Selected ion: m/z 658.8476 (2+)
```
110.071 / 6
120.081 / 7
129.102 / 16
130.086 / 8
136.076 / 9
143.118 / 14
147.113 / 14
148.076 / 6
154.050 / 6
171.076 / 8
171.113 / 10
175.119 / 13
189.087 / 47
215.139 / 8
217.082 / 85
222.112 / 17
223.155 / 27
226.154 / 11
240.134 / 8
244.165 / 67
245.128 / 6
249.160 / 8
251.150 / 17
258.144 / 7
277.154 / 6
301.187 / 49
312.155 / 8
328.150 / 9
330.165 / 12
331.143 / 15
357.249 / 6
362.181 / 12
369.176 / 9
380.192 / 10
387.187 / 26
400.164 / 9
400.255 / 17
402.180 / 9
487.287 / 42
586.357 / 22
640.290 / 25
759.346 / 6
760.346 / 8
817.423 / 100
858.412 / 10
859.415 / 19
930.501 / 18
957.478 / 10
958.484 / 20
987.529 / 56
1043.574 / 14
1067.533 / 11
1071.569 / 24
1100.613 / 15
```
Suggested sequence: SELGIC[+57.0215]AVSVGPK 99%
Formula: C56H97N15O19S
Error: +0.0 ppm
Explained intensity: 67%
Protein: Nuclear factor NF-kappa-B p100 subunit (NFKB2, Q00653)
Location: 115-127
Precursor neutral mass: 1315.681 Da
Order not shown by the fragments: S1-E2, C6-A7
Marked peaks:
```
110.071 / 6 (unknown)
120.081 / 7 (unknown)
129.102 / 16 (y1-H2O)
130.086 / 8 (y1-NH3)
136.076 / 9 (unknown)
143.118 / 14 (int(LG-CO))
147.113 / 14 (y1)
148.076 / 6 (unknown)
154.050 / 6 (unknown)
171.076 / 8 (unknown)
171.113 / 10 (int(LG))
175.119 / 13 (unknown)
189.087 / 47 (a2)
215.139 / 8 (unknown)
217.082 / 85 (b2)
222.112 / 17 (unknown)
223.155 / 27 (unknown)
226.154 / 11 (y2-H2O)
240.134 / 8 (int(AVS-H2O))
244.165 / 67 (y2)
245.128 / 6 (unknown)
249.160 / 8 (unknown)
251.150 / 17 (unknown)
258.144 / 7 (int(AVS))
277.154 / 6 (unknown)
301.187 / 49 (y3)
312.155 / 8 (b3-H2O)
328.150 / 9 (unknown)
330.165 / 12 (b3)
331.143 / 15 (int(GIC[+57.0215]))
357.249 / 6 (unknown)
362.181 / 12 (unknown)
369.176 / 9 (b4-H2O)
380.192 / 10 (unknown)
387.187 / 26 (b4)
400.164 / 9 (unknown)
400.255 / 17 (y4)
402.180 / 9 (int(GIC[+57.0215]A))
487.287 / 42 (y5)
586.357 / 22 (y6)
640.290 / 25 (unknown)
759.346 / 6 (unknown)
760.346 / 8 (unknown)
817.423 / 100 (y8)
858.412 / 10 (unknown)
859.415 / 19 (unknown)
930.501 / 18 (y9)
957.478 / 10 (unknown)
958.484 / 20 (unknown)
987.529 / 56 (y10)
1043.574 / 14 (unknown)
1067.533 / 11 (unknown)
1071.569 / 24 (unknown)
1100.613 / 15 (y11)
```

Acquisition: Species sampled: Homo sapiens. Experimental condition: clinical group: histologically normal; time: adult; material: B cells; extract: basic reversed-phase peptide fractionation; method: basic reversed-phase fractionation, LTQ Orbitrap Elite; fraction: 09. Fragmentation = HCD.